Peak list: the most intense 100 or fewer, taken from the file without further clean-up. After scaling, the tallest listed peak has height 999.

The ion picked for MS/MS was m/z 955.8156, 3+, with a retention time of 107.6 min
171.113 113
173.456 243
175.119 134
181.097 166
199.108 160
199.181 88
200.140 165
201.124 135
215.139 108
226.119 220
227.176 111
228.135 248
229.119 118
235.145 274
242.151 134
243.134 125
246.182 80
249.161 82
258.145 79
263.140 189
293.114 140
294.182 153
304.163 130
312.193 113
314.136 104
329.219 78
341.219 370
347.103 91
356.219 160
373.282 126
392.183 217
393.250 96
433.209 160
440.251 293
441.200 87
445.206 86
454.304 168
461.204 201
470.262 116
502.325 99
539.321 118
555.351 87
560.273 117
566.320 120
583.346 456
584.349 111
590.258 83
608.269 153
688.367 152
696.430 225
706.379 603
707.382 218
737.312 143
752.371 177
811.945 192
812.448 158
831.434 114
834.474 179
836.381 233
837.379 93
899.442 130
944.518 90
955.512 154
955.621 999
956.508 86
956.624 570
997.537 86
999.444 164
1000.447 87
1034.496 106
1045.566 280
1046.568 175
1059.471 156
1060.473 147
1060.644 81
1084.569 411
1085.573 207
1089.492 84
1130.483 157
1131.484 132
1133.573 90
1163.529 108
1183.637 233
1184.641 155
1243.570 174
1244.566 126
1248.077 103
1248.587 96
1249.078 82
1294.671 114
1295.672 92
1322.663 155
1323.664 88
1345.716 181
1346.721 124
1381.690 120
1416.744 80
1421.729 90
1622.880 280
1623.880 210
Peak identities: 246.18 [y2], 294.18 [LPT-18 internal], 312.19 [LPT internal], 314.14 [PTD internal], 341.22 [LQV internal], 392.18 [YEV internal], 393.25 [y3], 440.25 [PTLQ internal], 445.21 [b4], 461.20 [PTDF internal], 539.32 [PTLQV internal], 560.27 [PTDFV internal], 590.26 [b5-18], 608.27 [b5], 688.37 [y6-18], 706.38 [y6], 707.38 [y6 iso1], 737.31 [b6], 811.95 [y14^2+], 812.45 [y14^2+ iso1], 834.47 [y7], 836.38 [b7], 837.38 [b7 iso1], 997.54 [y8], 999.44 [b8], 1000.45 [b8 iso1], 1084.57 [y9], 1085.57 [y9 iso1], 1130.48 [b9], 1131.48 [b9 iso1], 1183.64 [y10], 1184.64 [y10 iso1], 1243.57 [b10], 1244.57 [b10 iso1], 1294.67 [y11-17], 1295.67 [y11-17 iso1], 1622.88 [y14], 1623.88 [y14 iso1]
Call: DSNKYEVYMLPTLQVSYKPTDFVK
Confidence: confident, 99%
Modified residues: none
Matched intensity: 41%
Backbone bonds with an ion: 14 of 23
From protein: Major outer membrane protein (HMPREF0397_1003, D5RCR8)
Neutral mass: 2864.425 Da

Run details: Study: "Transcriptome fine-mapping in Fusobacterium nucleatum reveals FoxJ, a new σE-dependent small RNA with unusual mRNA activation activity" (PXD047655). Organism: Fusobacterium nucleatum subsp. nucleatum ATCC 23726. Experimental condition: strain: ATCC 23726; material: cells; genome: NZ_CP028109.1. Peptides were generated by digestion with trypsin. Run on Orbitrap Fusion, fragmented with HCD.